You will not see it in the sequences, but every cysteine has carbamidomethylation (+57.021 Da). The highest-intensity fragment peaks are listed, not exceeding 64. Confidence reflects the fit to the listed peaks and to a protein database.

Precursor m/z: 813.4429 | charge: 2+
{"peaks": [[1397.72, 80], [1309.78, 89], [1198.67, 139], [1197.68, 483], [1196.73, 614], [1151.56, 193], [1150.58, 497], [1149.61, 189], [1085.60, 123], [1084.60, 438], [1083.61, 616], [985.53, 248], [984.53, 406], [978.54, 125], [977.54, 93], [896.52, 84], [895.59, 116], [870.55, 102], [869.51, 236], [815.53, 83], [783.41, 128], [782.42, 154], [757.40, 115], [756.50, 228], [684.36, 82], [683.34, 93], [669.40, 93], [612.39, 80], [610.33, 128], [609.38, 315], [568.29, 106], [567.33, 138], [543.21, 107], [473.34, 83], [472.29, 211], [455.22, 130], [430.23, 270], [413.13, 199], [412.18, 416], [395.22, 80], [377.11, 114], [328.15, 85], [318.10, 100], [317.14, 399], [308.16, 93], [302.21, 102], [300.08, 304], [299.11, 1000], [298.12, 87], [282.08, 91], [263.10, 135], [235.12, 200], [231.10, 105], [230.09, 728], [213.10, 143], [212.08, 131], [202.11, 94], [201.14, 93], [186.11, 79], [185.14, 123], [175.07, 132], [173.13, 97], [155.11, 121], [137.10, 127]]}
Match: NDSIIVDIFHGLFK[Label:13C(6)15N(2)]
Estimated probability: 0.99
Mods: a heavy SILAC label on K14
Intensity explained: 62%
Protein: Ubiquitin carboxyl-terminal hydrolase 15 (USP15, Q9Y4E8)
Organism: Homo sapiens
Observed mass: 1624.871 Da
Residues the ladder does not order: N1-D2, G11-L12
Peak labels:
  155.11 y1
  302.21 y2
  472.29 y4
  609.38 y5
  756.50 y6
  869.51 y7
  984.53 y8
  1083.61 y9
  1196.73 y10
  1309.78 y11
  230.09 b2
  317.14 b3
  430.23 b4
  543.21 b5
  757.40 b7
  137.10 y1-H2O
  455.22 y4-NH3
  212.08 b2-H2O
  213.10 b2-NH3
  299.11 b3-H2O
  412.18 b4-H2O
  202.11 a2
  473.34 y4+i
  610.33 y5+i
  985.53 y8+i
  1084.60 y9+i
  1197.68 y10+i

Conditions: The sample comes from Homo sapiens. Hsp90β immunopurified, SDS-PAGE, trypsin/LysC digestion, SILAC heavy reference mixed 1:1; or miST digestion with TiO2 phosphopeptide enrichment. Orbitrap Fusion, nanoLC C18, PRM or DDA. Measurements were performed with Orbitrap Fusion as the instrument. The fragment scans are low resolution (about ±0.5 m/z).